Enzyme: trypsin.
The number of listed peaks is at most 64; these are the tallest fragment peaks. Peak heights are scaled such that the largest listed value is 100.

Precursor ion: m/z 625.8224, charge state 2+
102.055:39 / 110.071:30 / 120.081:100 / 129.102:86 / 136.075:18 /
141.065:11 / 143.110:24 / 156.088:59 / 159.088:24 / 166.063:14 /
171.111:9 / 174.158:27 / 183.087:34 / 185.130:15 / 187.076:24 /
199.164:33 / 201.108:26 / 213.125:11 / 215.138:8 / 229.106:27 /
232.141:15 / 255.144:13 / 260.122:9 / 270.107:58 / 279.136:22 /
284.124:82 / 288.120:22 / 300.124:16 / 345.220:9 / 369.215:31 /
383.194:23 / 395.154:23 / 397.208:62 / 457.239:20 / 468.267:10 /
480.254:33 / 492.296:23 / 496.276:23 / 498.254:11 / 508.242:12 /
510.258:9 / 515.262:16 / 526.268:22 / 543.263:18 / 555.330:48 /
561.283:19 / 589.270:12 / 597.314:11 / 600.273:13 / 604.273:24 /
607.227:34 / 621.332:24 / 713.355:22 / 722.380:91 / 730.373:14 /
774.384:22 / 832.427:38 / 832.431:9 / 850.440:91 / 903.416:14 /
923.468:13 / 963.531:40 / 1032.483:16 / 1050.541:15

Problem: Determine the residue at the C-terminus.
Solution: Residue: arginine (R).

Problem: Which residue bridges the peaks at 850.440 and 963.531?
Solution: The gap comes to 113.091. The residue that fits is leucine or isoleucine (L/I), residue mass 113.084.

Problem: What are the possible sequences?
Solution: [+42.0106]-SASLQTEFLGR, very high

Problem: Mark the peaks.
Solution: 102.055 [a1]; 120.081 [imm F]; 232.141 [y2]; 260.122 [a3]; 270.107 [b3-H2O]; 288.120 [b3]; 345.220 [y3]; 383.194 [b4-H2O]; 492.296 [y4]; 621.332 [y5]; 722.380 [y6]; 832.431 [y7-H2O]; 850.440 [y7]; 963.531 [y8]; 1050.541 [y9]

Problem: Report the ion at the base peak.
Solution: That's imm F at m/z 120.081, in other words the immonium ion of phenylalanine.

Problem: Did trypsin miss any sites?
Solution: It has none.